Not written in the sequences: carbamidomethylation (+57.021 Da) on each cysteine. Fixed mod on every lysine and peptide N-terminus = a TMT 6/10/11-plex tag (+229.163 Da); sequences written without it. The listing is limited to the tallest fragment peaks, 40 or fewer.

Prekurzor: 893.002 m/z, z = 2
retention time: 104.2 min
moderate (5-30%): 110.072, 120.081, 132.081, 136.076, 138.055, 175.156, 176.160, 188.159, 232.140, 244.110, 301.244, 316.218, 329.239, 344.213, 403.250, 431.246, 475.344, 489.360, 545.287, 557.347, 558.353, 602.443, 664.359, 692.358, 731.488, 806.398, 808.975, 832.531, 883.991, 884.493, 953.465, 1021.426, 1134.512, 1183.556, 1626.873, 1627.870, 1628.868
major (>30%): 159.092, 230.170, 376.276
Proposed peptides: {"NSNFNFTELLK": "99%"}
Theoretical neutral mass: 1783.9874 Da | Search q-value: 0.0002 | Measured neutral mass: 1783.989 Da
Matched peaks: 120.081 is immonium F | 230.170 is cleaved tag | 316.218 is a1 | 344.213 is b1 | 376.276 is y1 | 403.250 is a2 | 431.246 is b2 | 489.360 is y2 | 545.287 is b3 | 602.443 is y3 | 664.359 is a4 | 692.358 is b4 | 731.488 is y4 | 806.398 is b5 | 832.531 is y5 | 883.991 is prec-H2O^2+ | 884.493 is prec-NH3^2+ | 953.465 is b6 | 1183.556 is b8

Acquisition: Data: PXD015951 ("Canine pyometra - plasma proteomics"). The specimen is from Canis lupus familiaris. Peptides were produced with trypsin as the protease. Acquisition instrument: Q Exactive Plus.